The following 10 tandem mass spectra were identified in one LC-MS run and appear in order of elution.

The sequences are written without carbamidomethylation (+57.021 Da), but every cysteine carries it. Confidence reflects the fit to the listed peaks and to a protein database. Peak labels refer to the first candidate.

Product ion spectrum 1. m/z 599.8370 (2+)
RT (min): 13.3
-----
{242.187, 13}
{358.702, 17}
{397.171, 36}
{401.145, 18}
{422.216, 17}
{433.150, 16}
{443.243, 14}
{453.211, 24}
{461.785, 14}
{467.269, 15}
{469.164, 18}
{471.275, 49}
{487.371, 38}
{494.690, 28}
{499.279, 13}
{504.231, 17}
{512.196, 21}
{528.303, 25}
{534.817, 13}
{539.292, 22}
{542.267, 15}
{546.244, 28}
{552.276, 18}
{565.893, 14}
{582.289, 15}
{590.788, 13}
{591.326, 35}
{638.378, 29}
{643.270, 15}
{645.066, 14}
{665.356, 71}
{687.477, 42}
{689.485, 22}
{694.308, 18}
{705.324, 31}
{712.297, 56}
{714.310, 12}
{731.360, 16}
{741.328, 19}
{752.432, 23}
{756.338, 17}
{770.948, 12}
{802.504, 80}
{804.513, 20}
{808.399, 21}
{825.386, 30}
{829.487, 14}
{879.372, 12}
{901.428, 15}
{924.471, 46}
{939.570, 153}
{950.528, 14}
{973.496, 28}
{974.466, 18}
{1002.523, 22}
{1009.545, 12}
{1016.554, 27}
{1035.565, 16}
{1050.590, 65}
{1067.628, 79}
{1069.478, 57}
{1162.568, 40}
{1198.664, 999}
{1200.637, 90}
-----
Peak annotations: prec (1198.664) | y(8) (939.570) | y(7) (802.504) | y(9) (1067.628) | y(9)-NH3 (1050.590) | b(6) (712.297) | b(8) (924.471) | y(6) (687.477) | y(4) (487.371) | b(3) (397.171) | prec-NH3^2+ (591.326) | b(7) (825.386) | int. HDSL (453.211) | b(4) (512.196) | b(6)-H2O (694.308)
Possible peptides:
1. MQHDSLIVKK - very high, 99%
Modified residues: none | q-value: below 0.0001

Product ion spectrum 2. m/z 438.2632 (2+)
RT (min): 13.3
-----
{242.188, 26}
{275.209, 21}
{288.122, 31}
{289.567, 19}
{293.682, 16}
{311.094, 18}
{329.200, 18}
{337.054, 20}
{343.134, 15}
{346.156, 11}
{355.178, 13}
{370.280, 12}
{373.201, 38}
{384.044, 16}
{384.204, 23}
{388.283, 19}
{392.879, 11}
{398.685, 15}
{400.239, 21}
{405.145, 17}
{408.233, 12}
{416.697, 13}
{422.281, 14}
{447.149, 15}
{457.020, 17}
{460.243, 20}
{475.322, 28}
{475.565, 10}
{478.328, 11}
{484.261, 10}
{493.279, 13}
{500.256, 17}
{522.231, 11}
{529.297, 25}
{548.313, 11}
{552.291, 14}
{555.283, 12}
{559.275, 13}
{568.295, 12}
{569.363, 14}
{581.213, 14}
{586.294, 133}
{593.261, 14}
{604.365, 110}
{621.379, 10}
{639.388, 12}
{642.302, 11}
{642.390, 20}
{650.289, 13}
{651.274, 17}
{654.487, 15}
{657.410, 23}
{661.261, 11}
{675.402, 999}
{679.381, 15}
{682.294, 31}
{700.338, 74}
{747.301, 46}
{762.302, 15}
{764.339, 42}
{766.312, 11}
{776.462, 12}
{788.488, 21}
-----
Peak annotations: y(6) (675.402) | y(5) (604.365) | y(4) (475.322) | int. LK (242.188) | y(7) (788.488) | y(2) (275.209) | y(6)-H2O^2+ (329.200) | y(5)-H2O^2+ (293.682) | y(3)-H2O (370.280)
Possible peptides:
1. SIAESLKK - very high, 98%
Modified residues: none | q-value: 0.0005

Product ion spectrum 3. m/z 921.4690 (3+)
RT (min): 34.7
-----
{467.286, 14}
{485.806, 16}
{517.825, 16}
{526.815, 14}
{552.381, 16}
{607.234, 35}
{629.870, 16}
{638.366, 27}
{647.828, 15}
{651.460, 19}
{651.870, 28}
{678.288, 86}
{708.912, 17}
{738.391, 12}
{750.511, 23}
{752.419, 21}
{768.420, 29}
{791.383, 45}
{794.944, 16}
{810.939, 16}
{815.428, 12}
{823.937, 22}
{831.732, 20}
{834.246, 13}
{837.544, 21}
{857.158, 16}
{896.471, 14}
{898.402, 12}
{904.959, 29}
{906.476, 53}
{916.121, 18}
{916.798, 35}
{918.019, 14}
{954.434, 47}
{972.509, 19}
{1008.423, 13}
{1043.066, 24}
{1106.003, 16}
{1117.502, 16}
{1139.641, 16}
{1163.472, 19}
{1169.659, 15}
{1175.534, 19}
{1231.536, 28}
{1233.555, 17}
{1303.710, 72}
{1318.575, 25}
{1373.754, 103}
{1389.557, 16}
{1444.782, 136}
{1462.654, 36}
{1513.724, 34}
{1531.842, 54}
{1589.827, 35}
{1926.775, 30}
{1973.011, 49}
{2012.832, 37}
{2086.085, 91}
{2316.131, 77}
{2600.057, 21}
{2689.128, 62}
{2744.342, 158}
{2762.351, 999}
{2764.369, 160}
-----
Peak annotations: prec (2762.351) | b(14) (1444.782) | b(13) (1373.754) | y(6) (678.288) | b(22) (2316.131) | b(15) (1531.842) | y(8) (954.434) | y(7) (791.383) | y(19) (2012.832) | b(18)^2+ (904.959) | b(12)^2+ (651.870) | y(11) (1231.536) | y(12) (1318.575) | b(20)^2+ (1043.066) | b(7) (750.511) | b(8) (837.544) | b(6) (651.460) | b(5) (552.381) | b(11) (1139.641) | y(21)^2+ (1106.003) | y(9) (1117.502) | b(16)^2+ (794.944) | b(18)-NH3^2+ (896.471)
Possible peptides:
1. KVKPVVVSMGNYAASGGYYIACNADK - high, 90%
Modified residues: only the fixed ones | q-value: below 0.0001

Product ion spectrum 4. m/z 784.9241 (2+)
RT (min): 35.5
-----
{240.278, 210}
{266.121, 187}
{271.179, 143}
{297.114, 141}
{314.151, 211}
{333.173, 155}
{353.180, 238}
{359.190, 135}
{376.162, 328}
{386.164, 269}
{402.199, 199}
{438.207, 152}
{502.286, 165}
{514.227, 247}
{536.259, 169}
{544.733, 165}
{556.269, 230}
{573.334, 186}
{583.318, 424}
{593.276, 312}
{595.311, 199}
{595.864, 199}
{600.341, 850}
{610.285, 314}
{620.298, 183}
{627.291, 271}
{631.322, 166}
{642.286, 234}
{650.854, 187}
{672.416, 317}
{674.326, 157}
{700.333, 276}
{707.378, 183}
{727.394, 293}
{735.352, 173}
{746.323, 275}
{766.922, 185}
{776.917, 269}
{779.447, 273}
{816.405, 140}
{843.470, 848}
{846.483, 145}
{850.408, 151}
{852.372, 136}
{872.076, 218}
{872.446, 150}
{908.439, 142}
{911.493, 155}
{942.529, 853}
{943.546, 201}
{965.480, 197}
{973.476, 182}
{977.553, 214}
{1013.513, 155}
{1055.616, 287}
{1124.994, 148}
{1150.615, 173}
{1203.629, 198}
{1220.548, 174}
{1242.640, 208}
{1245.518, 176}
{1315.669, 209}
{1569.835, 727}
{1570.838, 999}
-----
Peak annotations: y(9) (942.529) | y(8) (843.470) | y(6) (672.416) | b(6)-NH3 (610.285) | y(10) (1055.616) | b(4) (386.164) | b(5) (514.227) | y(5) (573.334) | b(3)-H2O (297.114)
Possible peptides:
1. EANAQLVGNVALVDR - high, 90%
Modified residues: none | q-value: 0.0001

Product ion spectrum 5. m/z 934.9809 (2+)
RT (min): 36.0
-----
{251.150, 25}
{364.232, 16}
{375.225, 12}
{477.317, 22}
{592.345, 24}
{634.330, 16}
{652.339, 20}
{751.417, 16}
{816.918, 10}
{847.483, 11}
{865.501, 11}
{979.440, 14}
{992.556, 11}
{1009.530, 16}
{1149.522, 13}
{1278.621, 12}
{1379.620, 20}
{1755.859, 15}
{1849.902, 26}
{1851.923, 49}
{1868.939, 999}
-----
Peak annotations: prec (1868.939) | b(2) (251.150) | b(5) (592.345) | b(4) (477.317) | b(3) (364.232) | y(16) (1755.859) | y(9) (979.440) | y(3) (375.225)
Possible peptides:
1. IHIIDQGLGMTADEVEK - high, 90%
Modified residues: none | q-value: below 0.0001

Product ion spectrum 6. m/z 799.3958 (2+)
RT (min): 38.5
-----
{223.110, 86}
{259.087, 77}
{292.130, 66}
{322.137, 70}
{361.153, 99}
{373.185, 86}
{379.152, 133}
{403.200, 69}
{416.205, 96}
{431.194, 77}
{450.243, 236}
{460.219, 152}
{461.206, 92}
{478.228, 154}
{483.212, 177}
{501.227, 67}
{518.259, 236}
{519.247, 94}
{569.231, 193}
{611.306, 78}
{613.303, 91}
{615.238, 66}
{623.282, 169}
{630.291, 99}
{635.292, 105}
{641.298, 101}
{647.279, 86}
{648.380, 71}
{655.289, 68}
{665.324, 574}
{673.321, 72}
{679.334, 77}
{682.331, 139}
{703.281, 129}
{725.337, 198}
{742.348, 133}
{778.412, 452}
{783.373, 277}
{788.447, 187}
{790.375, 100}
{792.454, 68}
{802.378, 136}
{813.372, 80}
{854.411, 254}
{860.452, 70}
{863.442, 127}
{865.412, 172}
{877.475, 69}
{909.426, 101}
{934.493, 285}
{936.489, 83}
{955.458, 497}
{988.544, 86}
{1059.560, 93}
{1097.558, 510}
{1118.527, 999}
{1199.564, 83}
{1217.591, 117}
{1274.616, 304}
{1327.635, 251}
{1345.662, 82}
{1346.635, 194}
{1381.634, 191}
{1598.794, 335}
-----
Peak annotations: y(5) (665.324) | y(9) (1097.558) | y(6) (778.412) | y(8) (934.493) | y(4) (518.259) | b(4)-H2O (483.212) | b(6)-H2O (703.281) | prec-H2O^2+ (790.375) | y(7)-NH3 (860.452) | y(7) (877.475) | b(4) (501.227)
Possible peptides:
1. ELEEYGVIFNEQK - very high, 99%
Modified residues: none | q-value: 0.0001
Probable second peptide in the scan: SYAGVYTATIDFCK/2 at m/z 798.38, with b(3) (322.137) | b(5) (478.228) | y(6) (783.373) | b(8) (813.372) | y(7) (854.411) | y(8) (955.458) | y(10) (1217.591)

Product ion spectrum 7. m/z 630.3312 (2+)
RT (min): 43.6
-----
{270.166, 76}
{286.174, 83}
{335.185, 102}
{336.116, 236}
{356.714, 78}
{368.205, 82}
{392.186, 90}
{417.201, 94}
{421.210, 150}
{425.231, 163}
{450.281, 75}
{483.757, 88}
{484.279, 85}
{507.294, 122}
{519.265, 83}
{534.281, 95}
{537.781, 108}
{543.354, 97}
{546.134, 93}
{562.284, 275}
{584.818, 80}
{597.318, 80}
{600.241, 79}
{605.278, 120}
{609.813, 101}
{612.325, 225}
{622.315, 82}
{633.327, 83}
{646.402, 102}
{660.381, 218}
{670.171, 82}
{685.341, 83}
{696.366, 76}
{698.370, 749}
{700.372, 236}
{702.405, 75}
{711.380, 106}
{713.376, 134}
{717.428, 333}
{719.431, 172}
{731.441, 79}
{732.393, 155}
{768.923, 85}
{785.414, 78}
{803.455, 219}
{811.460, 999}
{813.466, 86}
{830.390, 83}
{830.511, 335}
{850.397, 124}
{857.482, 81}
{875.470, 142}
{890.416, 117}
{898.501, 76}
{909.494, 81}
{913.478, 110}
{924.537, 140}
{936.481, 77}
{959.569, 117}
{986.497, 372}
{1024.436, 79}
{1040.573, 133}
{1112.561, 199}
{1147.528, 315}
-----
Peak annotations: y(7) (811.460) | y(6) (698.370) | b(5) (562.284) | b(3) (336.116) | y(8) (924.537)
Possible peptides:
1. GYDLISYISTK - high, 90%
Modified residues: none | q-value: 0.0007

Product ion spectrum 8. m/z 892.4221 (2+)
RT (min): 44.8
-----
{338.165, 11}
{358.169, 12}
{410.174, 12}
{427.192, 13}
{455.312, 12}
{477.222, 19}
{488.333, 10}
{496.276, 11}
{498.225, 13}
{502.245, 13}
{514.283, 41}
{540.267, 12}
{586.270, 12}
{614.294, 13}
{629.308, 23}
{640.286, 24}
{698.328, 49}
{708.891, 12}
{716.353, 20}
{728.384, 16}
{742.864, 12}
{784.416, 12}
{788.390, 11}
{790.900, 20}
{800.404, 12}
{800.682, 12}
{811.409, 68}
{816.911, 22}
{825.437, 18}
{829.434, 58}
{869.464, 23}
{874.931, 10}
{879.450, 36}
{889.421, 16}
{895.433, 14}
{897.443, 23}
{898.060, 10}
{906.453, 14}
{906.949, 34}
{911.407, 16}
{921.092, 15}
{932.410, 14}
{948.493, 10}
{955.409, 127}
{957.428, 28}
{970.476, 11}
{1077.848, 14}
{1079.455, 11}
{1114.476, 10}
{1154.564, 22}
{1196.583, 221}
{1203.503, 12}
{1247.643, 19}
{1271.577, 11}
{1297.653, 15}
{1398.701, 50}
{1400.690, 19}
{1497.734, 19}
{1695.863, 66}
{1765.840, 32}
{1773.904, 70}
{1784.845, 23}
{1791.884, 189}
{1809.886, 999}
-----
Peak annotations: y(8) (955.409) | b(8)-H2O (811.409) | b(8) (829.434) | b(7)-H2O (698.328) | b(5) (514.283) | y(5) (640.286) | b(6) (629.308) | b(7) (716.353) | y(4) (477.222) | b(5)-H2O (496.276)
Possible peptides:
1. TGIEIDSIPSMYGMNR - high, 90%
Modified residues: none | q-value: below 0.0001

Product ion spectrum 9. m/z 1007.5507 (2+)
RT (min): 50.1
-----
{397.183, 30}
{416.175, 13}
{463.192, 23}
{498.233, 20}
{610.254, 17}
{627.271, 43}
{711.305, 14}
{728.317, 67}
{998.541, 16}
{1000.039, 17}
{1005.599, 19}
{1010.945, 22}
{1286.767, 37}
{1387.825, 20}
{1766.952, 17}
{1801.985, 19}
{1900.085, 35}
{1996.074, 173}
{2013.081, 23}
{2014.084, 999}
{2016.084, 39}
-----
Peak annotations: prec (2014.084) | b(7) (728.317) | b(6) (627.271) | y(12) (1286.767) | b(4) (397.183) | y(13) (1387.825) | b(5) (498.233) | y(9) (1005.599) | b(6)-NH3 (610.254) | prec-H2O^2+ (998.541) | b(7)-NH3 (711.305)
Possible peptides:
1. NPNATETPLAPYLLTGTLK - high, 90%
Modified residues: none | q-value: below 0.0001

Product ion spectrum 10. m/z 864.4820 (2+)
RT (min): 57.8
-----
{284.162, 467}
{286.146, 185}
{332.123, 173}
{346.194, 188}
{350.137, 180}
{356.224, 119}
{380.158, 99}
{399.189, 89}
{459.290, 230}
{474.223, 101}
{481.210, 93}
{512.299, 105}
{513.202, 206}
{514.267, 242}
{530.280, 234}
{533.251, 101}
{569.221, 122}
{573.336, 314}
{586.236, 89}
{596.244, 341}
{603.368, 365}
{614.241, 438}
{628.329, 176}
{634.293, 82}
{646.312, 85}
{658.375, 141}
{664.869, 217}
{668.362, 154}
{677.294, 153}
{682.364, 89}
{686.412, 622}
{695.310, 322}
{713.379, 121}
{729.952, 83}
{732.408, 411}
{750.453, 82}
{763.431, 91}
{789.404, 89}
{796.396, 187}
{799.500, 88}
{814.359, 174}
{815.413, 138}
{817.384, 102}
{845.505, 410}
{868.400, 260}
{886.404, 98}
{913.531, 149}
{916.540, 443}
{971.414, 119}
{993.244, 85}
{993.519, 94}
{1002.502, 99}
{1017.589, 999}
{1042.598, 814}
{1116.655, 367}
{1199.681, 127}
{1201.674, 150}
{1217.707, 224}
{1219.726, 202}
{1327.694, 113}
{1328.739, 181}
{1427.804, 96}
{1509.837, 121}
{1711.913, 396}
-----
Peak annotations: y(9) (1042.598) | y(6) (686.412) | b(3)-H2O (284.162) | y(5) (573.336) | b(5) (530.280) | y(4) (459.290) | b(7)-H2O (668.362) | y(8) (913.531) | b(8) (815.413) | y(7) (799.500)
Possible peptides:
1. TSLVEGVENILNLQAK - high, 90%
Modified residues: none | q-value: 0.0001

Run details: Species sampled: Flavobacterium johnsoniae. Proteins were digested with trypsin. Which instrument? timsTOF Pro.